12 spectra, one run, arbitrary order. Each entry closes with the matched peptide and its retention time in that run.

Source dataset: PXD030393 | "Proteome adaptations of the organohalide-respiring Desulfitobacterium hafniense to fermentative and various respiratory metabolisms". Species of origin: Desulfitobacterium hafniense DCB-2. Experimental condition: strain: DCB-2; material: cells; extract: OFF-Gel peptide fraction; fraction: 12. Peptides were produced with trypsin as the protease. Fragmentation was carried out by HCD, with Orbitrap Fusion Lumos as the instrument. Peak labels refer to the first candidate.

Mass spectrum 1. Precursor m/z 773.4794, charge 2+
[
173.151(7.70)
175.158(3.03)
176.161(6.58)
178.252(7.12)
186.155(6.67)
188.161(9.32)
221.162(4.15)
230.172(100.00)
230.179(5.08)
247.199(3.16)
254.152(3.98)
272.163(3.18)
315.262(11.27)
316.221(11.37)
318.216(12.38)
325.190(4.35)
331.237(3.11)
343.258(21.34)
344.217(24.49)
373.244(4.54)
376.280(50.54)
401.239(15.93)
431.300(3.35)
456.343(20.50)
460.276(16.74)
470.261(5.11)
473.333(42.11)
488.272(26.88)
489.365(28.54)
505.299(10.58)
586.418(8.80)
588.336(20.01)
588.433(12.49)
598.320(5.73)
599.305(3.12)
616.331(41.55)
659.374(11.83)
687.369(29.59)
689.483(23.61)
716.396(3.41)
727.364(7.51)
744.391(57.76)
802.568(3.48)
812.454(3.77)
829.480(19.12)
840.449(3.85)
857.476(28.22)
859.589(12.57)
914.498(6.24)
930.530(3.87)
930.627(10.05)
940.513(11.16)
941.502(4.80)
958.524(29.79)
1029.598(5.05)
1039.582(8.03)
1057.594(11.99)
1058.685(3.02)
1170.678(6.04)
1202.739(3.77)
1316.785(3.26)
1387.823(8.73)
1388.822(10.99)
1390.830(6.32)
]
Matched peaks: 376.280 [y1] | 489.365 [y2] | 588.433 [y3] | 689.483 [y4] | 802.568 [y5] | 859.589 [y6] | 930.627 [y7] | 1058.685 [y8] | 1202.739 [y10] | 344.217 [b1] | 401.239 [b2] | 488.272 [b3] | 616.331 [b4] | 687.369 [b5] | 744.391 [b6] | 857.476 [b7] | 958.524 [b8] | 1057.594 [b9] | 1170.678 [b10] | 470.261 [b3-H2O] | 598.320 [b4-H2O] | 599.305 [b4-NH3] | 727.364 [b6-NH3] | 840.449 [b7-NH3] | 940.513 [b8-H2O] | 941.502 [b8-NH3] | 1039.582 [b9-H2O] | 316.221 [a1] | 373.244 [a2] | 460.276 [a3] | 588.336 [a4] | 659.374 [a5] | 716.396 [a6] | 829.480 [a7] | 930.530 [a8] | 1029.598 [a9] | 254.152 [GIT-H2O internal] | 272.163 [GIT internal] | 230.172 [intact tag]
Top hit: (+229.16)-NGSQAGITVLK(+229.16) [secure, 99%]
Retention time: 75.8 min

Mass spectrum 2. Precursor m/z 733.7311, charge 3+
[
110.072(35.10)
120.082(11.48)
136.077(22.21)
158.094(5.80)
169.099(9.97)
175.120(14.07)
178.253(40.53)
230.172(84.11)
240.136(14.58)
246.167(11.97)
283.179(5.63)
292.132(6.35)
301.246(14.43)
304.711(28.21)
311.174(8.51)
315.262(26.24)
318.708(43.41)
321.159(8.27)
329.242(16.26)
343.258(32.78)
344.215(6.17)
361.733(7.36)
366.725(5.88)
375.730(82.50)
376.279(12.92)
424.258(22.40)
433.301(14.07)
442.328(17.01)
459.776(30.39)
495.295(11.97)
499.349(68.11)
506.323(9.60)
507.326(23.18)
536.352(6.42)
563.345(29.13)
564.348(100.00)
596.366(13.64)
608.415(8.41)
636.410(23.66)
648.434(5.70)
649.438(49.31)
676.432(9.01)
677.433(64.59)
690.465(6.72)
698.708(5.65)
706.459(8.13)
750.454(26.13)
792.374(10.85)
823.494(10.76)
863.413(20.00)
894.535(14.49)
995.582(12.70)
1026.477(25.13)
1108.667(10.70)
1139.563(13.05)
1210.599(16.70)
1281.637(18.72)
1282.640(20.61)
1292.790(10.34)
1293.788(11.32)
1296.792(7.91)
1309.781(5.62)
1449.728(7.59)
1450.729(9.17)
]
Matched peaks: 175.120 [y1] | 792.374 [y6] | 863.413 [y7] | 1026.477 [y8] | 1139.563 [y9] | 1210.599 [y10] | 1281.637 [y11] | 1449.728 [y13] | 329.242 [b1] | 442.328 [b2] | 499.349 [b3] | 636.410 [b4] | 318.708 [b4++] | 750.454 [b5] | 375.730 [b5++] | 424.258 [b6++] | 459.776 [b7++] | 495.295 [b8++] | 158.094 [y1-NH3] | 321.159 [y2-NH3] | 366.725 [b5-H2O++] | 301.246 [a1] | 608.415 [a4] | 169.099 [PA internal] | 240.136 [PAA internal] | 292.132 [SGF internal] | 311.174 [PAAA internal] | 110.072 [immonium H] | 120.082 [immonium F] | 136.077 [immonium Y] | 230.172 [intact tag] | 1282.640 [y11 isotope] | 1450.729 [y13 isotope]
Top hit: (+229.16)-VLGHNPAAALYASGFYYR [secure, 99%]
Retention time: 97.2 min

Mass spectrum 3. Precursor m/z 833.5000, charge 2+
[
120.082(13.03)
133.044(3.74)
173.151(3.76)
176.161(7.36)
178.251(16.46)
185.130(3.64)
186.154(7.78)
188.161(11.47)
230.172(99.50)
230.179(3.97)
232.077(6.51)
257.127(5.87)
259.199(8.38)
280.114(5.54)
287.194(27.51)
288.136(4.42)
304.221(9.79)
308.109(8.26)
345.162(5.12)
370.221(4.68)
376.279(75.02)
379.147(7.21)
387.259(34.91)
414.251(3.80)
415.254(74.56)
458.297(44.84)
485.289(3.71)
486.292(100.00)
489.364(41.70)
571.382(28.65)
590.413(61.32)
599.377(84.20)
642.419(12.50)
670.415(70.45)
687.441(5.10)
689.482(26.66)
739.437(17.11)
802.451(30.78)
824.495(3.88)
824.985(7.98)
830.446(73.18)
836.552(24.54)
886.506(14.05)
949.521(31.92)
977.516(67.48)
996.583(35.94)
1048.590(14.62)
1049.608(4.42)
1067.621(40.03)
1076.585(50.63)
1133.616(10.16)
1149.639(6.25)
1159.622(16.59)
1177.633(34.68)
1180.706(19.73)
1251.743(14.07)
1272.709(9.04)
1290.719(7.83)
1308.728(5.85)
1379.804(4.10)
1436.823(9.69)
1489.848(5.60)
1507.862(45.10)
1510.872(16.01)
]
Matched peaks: 376.279 [y1] | 489.364 [y2] | 590.413 [y3] | 689.482 [y4] | 836.552 [y5] | 996.583 [y6] | 1067.621 [y7] | 1180.706 [y8] | 1251.743 [y9] | 1379.804 [y10] | 287.194 [b1] | 415.254 [b2] | 486.292 [b3] | 599.377 [b4] | 670.415 [b5] | 830.446 [b6] | 977.516 [b7] | 1076.585 [b8] | 1177.633 [b9] | 1290.719 [b10] | 1049.608 [y7-H2O] | 1159.622 [b9-H2O] | 1272.709 [b10-H2O] | 259.199 [a1] | 387.259 [a2] | 458.297 [a3] | 571.382 [a4] | 642.419 [a5] | 802.451 [a6] | 949.521 [a7] | 1048.590 [a8] | 1149.639 [a9] | 824.495 [prec-H2O++] | 824.985 [prec-NH3++] | 185.130 [AL internal] | 232.077 [AC(+57.02) internal] | 280.114 [C(+57.02)F-CO internal] | 308.109 [C(+57.02)F internal] | 345.162 [LAC(+57.02) internal] | 379.147 [AC(+57.02)F internal] | 120.082 [immonium F] | 133.044 [immonium C(cam)] | 230.172 [intact tag]
Top hit: (+229.16)-GQALAC(+57.02)FVTLK(+229.16) [secure, 99%]
Retention time: 102.2 min

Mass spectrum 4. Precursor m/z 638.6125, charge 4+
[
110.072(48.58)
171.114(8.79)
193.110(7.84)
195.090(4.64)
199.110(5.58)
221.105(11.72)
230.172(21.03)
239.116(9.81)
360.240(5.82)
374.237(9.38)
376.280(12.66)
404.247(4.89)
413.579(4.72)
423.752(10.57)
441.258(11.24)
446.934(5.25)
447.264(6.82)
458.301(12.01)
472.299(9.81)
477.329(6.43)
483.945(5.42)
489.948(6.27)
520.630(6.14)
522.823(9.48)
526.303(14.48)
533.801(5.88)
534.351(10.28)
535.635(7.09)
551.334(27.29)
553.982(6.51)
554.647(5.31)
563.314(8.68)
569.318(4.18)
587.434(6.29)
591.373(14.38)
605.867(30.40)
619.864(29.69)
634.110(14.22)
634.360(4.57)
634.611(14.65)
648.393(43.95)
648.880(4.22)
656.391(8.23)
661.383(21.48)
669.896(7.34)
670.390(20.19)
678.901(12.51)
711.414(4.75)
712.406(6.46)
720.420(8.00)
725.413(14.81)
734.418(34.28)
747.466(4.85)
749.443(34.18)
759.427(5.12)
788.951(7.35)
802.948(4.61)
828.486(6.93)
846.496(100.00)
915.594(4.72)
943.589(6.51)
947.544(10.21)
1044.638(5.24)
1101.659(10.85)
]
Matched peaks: 376.280 [y1] | 477.329 [y2] | 534.351 [y3] | 591.373 [y4] | 648.393 [y5] | 749.443 [y6] | 846.496 [y7] | 423.752 [y7++] | 947.544 [y8] | 587.434 [b1] | 747.466 [b2] | 374.237 [b2++] | 943.589 [b4] | 472.299 [b4++] | 1044.638 [b5] | 522.823 [b5++] | 1101.659 [b6] | 551.334 [b6++] | 619.864 [b7++] | 413.579 [b7+++] | 670.390 [b8++] | 447.264 [b8+++] | 734.418 [b9++] | 489.948 [b9+++] | 802.948 [b10++] | 535.635 [b10+++] | 569.318 [b11+++] | 828.486 [y7-H2O] | 533.801 [y9-H2O++] | 661.383 [b8-H2O++] | 725.413 [b9-H2O++] | 915.594 [a4] | 634.110 [prec-H2O++++] | 634.360 [prec-NH3++++] | 171.114 [TP-CO internal] | 195.090 [GH internal] | 199.110 [TP internal] | 221.105 [HT-H2O internal] | 239.116 [HT internal] | 110.072 [immonium H] | 230.172 [intact tag]
Top hit: (+229.16)-K(+229.16)C(+57.02)PVTGHTQHTPTGGGTK(+229.16) [secure, 99%]
Retention time: 46.9 min

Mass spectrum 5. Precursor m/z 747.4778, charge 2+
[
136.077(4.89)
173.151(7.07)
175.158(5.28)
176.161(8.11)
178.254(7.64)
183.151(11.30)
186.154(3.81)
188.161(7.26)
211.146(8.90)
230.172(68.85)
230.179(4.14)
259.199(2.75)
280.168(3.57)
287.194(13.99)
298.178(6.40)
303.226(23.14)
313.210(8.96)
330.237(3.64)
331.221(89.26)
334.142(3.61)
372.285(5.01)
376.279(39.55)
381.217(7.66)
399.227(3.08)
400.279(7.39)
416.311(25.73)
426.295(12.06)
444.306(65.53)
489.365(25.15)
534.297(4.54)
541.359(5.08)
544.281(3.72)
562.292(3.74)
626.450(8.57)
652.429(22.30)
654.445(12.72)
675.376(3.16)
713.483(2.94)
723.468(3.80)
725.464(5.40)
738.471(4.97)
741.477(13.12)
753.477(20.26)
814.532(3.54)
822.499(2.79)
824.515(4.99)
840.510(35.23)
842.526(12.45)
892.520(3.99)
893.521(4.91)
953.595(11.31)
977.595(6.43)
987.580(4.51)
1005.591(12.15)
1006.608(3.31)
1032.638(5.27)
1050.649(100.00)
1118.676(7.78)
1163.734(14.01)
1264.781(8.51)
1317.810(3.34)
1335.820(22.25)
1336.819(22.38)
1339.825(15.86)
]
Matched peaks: 376.279 [y1] | 489.365 [y2] | 652.429 [y3] | 753.477 [y4] | 840.510 [y5] | 953.595 [y6] | 1050.649 [y7] | 1163.734 [y8] | 331.221 [b1] | 444.306 [b2] | 541.359 [b3] | 654.445 [b4] | 741.477 [b5] | 842.526 [b6] | 1005.591 [b7] | 1118.676 [b8] | 822.499 [y5-H2O] | 1032.638 [y7-H2O] | 426.295 [b2-H2O] | 723.468 [b5-H2O] | 824.515 [b6-H2O] | 987.580 [b7-H2O] | 303.226 [a1] | 416.311 [a2] | 626.450 [a4] | 713.483 [a5] | 814.532 [a6] | 977.595 [a7] | 738.471 [prec-H2O++] | 183.151 [LP-CO internal] | 211.146 [LP internal] | 280.168 [PLS-H2O internal] | 298.178 [PLS internal] | 399.227 [PLST internal] | 562.292 [PLSTY internal] | 675.376 [PLSTYL internal] | 136.077 [immonium Y] | 230.172 [intact tag]
Top hit: (+229.16)-TLPLSTYLK(+229.16) [secure, 99%]
Retention time: 101.2 min

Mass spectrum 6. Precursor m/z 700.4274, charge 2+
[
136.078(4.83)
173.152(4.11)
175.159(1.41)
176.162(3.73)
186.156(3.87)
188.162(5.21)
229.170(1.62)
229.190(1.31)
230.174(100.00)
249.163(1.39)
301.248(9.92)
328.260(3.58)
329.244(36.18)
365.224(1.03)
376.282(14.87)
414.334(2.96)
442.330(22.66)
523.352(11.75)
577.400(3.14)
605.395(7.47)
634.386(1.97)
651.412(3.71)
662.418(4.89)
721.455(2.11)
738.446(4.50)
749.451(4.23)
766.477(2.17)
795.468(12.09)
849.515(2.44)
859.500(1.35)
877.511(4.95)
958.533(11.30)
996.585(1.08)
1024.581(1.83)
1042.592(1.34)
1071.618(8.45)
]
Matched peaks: 376.282 [y1] | 523.352 [y2] | 651.412 [y3] | 738.446 [y4] | 795.468 [y5] | 958.533 [y6] | 1071.618 [y7] | 329.244 [b1] | 442.330 [b2] | 605.395 [b3] | 662.418 [b4] | 749.451 [b5] | 877.511 [b6] | 1024.581 [b7] | 634.386 [y3-NH3] | 859.500 [b6-H2O] | 301.248 [a1] | 414.334 [a2] | 577.400 [a3] | 721.455 [a5] | 849.515 [a6] | 996.585 [a7] | 136.078 [immonium Y] | 230.174 [intact tag]
Top hit: (+229.16)-VLYGSQFK(+229.16) [secure, 99%]
Retention time: 84.5 min

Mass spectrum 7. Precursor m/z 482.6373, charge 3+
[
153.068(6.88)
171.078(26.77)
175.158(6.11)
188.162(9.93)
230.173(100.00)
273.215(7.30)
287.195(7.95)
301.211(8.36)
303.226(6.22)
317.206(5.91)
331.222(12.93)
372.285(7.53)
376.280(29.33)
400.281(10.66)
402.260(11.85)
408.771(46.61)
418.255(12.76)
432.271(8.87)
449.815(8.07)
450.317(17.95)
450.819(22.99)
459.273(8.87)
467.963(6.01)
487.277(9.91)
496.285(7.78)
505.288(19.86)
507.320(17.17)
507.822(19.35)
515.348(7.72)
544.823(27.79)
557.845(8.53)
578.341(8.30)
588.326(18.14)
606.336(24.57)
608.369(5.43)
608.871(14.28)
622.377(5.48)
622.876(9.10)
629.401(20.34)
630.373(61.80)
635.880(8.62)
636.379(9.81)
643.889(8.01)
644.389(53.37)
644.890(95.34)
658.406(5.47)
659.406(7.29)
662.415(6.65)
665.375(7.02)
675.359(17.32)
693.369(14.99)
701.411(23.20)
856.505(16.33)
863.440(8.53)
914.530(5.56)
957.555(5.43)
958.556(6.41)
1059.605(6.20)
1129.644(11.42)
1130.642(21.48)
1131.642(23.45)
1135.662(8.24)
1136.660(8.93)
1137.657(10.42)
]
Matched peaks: 376.280 [y1] | 408.771 [y5++] | 301.211 [b1] | 402.260 [b2] | 515.348 [b3] | 630.373 [b4] | 701.411 [b5] | 914.530 [b7] | 629.401 [y3-NH3] | 273.215 [a1] | 230.173 [intact tag]
Top hit: (+229.16)-ATLDAVNRK(+229.16) [secure, 99%]
Retention time: 61.1 min

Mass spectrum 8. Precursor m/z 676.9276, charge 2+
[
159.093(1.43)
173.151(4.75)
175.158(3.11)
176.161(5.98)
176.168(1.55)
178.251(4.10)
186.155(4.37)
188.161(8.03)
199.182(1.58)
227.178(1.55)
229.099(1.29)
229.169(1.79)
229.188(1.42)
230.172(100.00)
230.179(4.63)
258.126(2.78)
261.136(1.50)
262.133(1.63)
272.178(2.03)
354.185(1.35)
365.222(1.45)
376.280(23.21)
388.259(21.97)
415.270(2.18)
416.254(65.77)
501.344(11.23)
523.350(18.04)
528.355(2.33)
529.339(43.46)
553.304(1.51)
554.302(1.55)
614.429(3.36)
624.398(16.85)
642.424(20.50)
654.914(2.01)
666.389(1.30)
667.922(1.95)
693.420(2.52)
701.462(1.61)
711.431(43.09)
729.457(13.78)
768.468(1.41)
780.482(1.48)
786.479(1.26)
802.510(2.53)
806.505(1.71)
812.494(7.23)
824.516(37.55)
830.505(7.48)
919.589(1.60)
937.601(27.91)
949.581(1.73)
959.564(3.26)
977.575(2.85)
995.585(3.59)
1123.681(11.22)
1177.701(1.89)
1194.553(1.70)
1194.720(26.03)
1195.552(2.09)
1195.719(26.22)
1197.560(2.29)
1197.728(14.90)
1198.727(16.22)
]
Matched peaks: 376.280 [y1] | 523.350 [y2] | 624.398 [y3] | 711.431 [y4] | 824.516 [y5] | 937.601 [y6] | 416.254 [b1] | 529.339 [b2] | 642.424 [b3] | 729.457 [b4] | 830.505 [b5] | 977.575 [b6] | 693.420 [y4-H2O] | 806.505 [y5-H2O] | 919.589 [y6-H2O] | 812.494 [b5-H2O] | 959.564 [b6-H2O] | 388.259 [a1] | 501.344 [a2] | 614.429 [a3] | 701.462 [a4] | 802.510 [a5] | 949.581 [a6] | 667.922 [prec-H2O++] | 199.182 [II-CO internal] | 227.178 [II internal] | 159.093 [immonium W] | 230.172 [intact tag]
Top hit: (+229.16)-WIISTFK(+229.16) [secure, 99%]
Retention time: 108.4 min

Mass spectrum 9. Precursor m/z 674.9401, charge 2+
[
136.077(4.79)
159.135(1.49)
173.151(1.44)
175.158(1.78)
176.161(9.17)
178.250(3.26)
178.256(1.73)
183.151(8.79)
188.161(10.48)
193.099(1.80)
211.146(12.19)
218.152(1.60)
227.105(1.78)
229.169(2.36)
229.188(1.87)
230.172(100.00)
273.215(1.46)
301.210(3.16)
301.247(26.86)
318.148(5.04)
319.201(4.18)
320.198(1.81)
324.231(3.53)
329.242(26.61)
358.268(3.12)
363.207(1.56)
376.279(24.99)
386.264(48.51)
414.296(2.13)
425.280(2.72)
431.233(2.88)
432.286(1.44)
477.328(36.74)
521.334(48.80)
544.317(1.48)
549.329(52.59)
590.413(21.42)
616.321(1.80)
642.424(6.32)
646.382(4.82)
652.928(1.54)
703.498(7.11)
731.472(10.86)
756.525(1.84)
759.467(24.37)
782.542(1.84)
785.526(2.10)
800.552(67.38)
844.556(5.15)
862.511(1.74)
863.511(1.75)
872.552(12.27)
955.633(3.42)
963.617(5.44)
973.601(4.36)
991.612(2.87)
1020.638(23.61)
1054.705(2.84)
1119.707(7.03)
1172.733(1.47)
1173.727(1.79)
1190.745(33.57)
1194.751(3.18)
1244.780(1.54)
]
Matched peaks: 376.279 [y1] | 477.328 [y2] | 590.413 [y3] | 703.498 [y4] | 800.552 [y5] | 963.617 [y6] | 1020.638 [y7] | 329.242 [b1] | 386.264 [b2] | 549.329 [b3] | 646.382 [b4] | 759.467 [b5] | 872.552 [b6] | 973.601 [b7] | 782.542 [y5-H2O] | 301.247 [a1] | 358.268 [a2] | 521.334 [a3] | 731.472 [a5] | 844.556 [a6] | 183.151 [PL-CO internal] | 211.146 [PL internal] | 318.148 [GYP internal] | 324.231 [PLI internal] | 425.280 [PLIT internal] | 431.233 [GYPL internal] | 136.077 [immonium Y] | 230.172 [intact tag]
Top hit: (+229.16)-VGYPLITK(+229.16) [secure, 99%]
Retention time: 90.4 min

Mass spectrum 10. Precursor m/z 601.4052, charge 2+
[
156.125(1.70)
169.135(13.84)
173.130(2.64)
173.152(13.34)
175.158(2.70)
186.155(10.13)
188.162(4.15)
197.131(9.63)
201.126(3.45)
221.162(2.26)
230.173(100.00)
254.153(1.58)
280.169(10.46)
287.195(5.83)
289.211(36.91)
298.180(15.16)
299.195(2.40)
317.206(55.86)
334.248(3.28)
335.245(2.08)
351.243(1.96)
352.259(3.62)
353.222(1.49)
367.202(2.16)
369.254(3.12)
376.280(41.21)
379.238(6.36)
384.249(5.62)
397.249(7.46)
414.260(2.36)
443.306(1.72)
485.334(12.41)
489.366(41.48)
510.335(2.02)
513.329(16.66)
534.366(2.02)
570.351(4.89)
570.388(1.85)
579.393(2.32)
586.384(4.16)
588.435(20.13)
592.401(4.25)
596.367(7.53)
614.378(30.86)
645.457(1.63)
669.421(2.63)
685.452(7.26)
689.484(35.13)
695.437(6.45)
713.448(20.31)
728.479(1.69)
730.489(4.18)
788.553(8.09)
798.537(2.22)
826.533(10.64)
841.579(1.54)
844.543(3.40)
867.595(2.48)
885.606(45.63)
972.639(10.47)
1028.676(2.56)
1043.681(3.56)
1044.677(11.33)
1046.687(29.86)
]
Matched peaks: 376.280 [y1] | 489.366 [y2] | 588.435 [y3] | 689.484 [y4] | 788.553 [y5] | 885.606 [y6] | 443.306 [y6++] | 317.206 [b1] | 414.260 [b2] | 513.329 [b3] | 614.378 [b4] | 713.448 [b5] | 826.533 [b6] | 867.595 [y6-H2O] | 596.367 [b4-H2O] | 695.437 [b5-H2O] | 289.211 [a1] | 485.334 [a3] | 586.384 [a4] | 685.452 [a5] | 798.537 [a6] | 592.401 [prec-H2O++] | 169.135 [PV-CO internal] | 173.130 [VT-CO internal] | 197.131 [PV internal] | 201.126 [VT internal] | 280.169 [PVT-H2O internal] | 298.180 [PVT internal] | 397.249 [PVTV internal] | 510.335 [PVTVL internal] | 230.173 [intact tag]
Top hit: (+229.16)-SPVTVLK(+229.16) [secure, 99%]
Retention time: 78.2 min

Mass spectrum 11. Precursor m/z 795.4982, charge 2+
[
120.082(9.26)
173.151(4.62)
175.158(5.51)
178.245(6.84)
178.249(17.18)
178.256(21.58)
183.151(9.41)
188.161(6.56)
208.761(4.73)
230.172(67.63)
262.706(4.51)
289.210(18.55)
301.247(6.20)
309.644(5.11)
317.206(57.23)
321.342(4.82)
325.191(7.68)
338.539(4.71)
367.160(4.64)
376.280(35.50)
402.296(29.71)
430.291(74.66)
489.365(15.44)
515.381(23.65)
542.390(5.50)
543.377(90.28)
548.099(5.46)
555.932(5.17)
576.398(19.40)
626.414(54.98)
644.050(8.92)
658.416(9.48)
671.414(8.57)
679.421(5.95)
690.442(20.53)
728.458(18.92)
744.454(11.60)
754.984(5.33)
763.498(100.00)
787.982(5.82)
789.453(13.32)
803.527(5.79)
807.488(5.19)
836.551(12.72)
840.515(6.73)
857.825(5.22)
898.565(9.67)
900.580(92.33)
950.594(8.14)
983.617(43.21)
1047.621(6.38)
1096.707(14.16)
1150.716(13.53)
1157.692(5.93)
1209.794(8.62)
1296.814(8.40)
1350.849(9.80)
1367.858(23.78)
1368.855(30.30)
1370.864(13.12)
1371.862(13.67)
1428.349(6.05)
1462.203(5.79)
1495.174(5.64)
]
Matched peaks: 376.280 [y1] | 489.365 [y2] | 576.398 [y3] | 690.442 [y4] | 803.527 [y5] | 900.580 [y6] | 1047.621 [y7] | 317.206 [b1] | 430.291 [b2] | 543.377 [b3] | 983.617 [y7-CH4SO] | 1096.707 [y8-CH4SO] | 1209.794 [y9-CH4SO] | 626.414 [b4-CH4SO] | 836.551 [b6-CH4SO] | 950.594 [b7-CH4SO] | 1150.716 [b9-CH4SO] | 289.210 [a1] | 402.296 [a2] | 515.381 [a3] | 763.498 [prec-CH4SO++] | 325.191 [PLN internal] | 230.172 [intact tag]
Top hit: (+229.16)-SLLM(+15.99)PLNSLK(+229.16) [secure, 99%]
Retention time: 102.0 min

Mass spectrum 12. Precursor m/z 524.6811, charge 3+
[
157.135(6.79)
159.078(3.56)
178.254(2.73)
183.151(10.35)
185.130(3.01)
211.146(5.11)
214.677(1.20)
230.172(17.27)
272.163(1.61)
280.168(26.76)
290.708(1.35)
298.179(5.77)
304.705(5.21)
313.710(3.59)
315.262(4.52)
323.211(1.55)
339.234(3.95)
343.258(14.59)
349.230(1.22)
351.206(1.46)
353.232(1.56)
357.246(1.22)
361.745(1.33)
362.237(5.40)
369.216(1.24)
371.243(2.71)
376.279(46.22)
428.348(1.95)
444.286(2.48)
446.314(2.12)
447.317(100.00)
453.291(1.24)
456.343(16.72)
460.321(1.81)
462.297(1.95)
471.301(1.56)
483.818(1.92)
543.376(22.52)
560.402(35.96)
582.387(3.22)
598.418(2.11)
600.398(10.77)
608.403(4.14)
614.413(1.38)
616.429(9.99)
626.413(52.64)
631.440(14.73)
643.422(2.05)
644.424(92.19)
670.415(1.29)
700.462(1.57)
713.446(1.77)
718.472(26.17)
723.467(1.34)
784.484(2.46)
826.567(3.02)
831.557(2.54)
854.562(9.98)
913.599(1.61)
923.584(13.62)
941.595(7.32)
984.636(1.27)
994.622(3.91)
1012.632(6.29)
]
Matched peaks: 376.279 [y1] | 447.317 [y2] | 560.402 [y3] | 631.440 [y4] | 718.472 [y5] | 831.557 [y6] | 343.258 [b1] | 456.343 [b2] | 543.376 [b3] | 644.424 [b4] | 854.562 [b6] | 941.595 [b7] | 1012.632 [b8] | 614.413 [y4-NH3] | 700.462 [y5-H2O] | 626.413 [b4-H2O] | 723.467 [b5-H2O] | 923.584 [b7-H2O] | 994.622 [b8-H2O] | 315.262 [a1] | 428.348 [a2] | 616.429 [a4] | 826.567 [a6] | 913.599 [a7] | 984.636 [a8] | 157.135 [AL-CO internal] | 159.078 [SA internal] | 183.151 [PL-CO internal] | 185.130 [AL internal] | 211.146 [PL internal] | 272.163 [LSA internal] | 280.168 [PLS-H2O internal] | 298.179 [PLS internal] | 369.216 [PLSA internal] | 230.172 [intact tag]
Top hit: (+229.16)-LISTPLSALAK(+229.16) [secure, 99%]
Retention time: 108.9 min